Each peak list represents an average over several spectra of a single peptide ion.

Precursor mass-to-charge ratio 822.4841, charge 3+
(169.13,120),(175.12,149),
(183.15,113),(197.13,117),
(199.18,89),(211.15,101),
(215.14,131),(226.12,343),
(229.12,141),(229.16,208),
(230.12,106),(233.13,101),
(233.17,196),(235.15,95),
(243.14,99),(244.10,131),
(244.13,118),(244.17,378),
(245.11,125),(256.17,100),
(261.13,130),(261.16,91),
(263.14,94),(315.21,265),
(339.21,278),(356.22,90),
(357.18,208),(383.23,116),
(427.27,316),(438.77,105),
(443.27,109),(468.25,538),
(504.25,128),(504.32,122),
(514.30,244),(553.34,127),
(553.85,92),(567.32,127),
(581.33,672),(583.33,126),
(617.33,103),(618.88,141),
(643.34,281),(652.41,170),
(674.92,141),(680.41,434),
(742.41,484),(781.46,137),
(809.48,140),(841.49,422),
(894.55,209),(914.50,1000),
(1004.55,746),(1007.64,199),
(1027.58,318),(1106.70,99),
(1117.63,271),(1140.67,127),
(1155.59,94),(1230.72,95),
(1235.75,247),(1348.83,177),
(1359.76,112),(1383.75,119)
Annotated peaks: 169.13 (int(PV-CO)); 183.15 (int(LP-CO)); 197.13 (int(PV)); 211.15 (int(LP)); 215.14 (int(TL)); 226.12 (b2-NH3); 229.12 (int(VE)); 235.15 (int(YV-CO)); 244.17 (y2); 263.14 (int(YV)); 315.21 (y3); 356.22 (int(ELI)); 427.27 (b4); 438.77 (b9-H2O^2); 443.27 (y4); 504.32 (b10^2); 514.30 (y5); 553.85 (b11^2); 643.34 (y6); 674.92 (b13^2); 680.41 (b7); 742.41 (y7); 781.46 (b8); 841.49 (y8); 894.55 (b9); 1004.55 (y9); 1007.64 (b10); 1106.70 (b11); 1117.63 (y10); 1230.72 (y11); 1235.75 (b12); 1348.83 (b13); 1359.76 (y12)
Likeliest peptide: NKALPVGTLLVELIYVVEAQAPK
Confidence in the match: confident, 98%
Elemental formula: C115H193N27O32
Monoisotopic mass: 2464.4305 Da
Protein's organism: Escherichia coli

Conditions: The sample under study is from Escherichia coli. MS2 fragmentation method: HCD.